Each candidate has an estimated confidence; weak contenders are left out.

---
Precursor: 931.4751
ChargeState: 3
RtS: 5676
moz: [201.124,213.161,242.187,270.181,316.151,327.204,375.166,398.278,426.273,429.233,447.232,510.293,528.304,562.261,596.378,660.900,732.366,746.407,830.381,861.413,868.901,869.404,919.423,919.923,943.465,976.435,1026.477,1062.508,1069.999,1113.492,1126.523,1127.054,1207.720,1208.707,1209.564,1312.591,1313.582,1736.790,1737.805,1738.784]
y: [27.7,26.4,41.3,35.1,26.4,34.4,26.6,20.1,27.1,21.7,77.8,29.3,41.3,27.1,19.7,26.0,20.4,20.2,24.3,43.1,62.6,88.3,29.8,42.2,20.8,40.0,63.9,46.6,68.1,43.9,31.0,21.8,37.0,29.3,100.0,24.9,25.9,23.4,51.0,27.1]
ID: VISIDIPNYINNNIFSNDSVENAVK
Confidence: uncertain
Explained peaks:
- y7, 746.407
- y10, 1062.508
- b2, 213.161
- b5, 528.304
- b5-H2O, 510.293

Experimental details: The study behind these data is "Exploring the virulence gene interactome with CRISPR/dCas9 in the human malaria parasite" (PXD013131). The material is from Plasmodium falciparum 3D7. Sample conditions: strain: 3D7. enzyme=trypsin. Fragmentation was carried out by HCD, with Q Exactive HF-X as the instrument.